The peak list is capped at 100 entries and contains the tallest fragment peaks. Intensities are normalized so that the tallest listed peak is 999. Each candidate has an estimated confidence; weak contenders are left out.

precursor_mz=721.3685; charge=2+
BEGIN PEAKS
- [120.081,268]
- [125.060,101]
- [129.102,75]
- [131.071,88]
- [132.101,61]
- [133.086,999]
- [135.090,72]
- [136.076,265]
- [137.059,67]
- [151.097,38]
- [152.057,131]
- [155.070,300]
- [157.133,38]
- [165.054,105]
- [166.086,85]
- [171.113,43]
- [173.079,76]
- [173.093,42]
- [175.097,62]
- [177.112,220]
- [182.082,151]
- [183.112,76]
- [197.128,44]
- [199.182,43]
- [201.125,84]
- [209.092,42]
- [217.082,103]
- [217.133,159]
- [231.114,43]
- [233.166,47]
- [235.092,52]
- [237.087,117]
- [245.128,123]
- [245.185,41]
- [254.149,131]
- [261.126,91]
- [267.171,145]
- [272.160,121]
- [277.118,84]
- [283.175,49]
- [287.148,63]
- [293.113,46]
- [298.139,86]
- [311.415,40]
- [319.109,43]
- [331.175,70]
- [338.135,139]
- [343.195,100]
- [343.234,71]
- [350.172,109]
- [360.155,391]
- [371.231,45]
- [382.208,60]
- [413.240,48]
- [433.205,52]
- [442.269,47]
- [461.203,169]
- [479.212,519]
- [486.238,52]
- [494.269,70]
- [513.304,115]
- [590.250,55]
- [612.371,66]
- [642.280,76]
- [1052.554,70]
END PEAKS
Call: VTAVAGLTSYPFDT
Posterior probability: 99%
Modified residues: none; Calculated mass: 1440.7137 Da; Explained intensity: 33%; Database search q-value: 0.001; Protein: ADP/ATP translocase 2 (SLC25A5, P05141); Protein positions: 220-233; Organism: Homo sapiens; Order not fixed by the main ion series: V1-T2, G6-L7, T8-S9, P11-F12, D13-T14
Fragment assignments:
mz,ion
120.081,immonium F
136.076,immonium Y
183.112,b2-H2O
201.125,b2
217.082,y2-H2O
235.092,y2
254.149,b3-H2O
272.160,b3
343.234,a4
360.155,int PFD
371.231,b4
442.269,b5
461.203,y4-H2O
479.212,y4
612.371,b7
642.280,y5

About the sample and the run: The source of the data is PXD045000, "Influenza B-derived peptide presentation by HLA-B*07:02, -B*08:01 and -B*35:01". The biological material was derived from Homo sapiens. Experimental condition: strain: C1R.B*35:01; material: B-lymphoblastoid cells; genotype: transfected with HLA-B*35:01; treatment: uninfected; extract: HLA class I peptides immunopurified with W6/32 antibody; fraction: pool 5. No protease was added before measurement. Instrument | Q Exactive.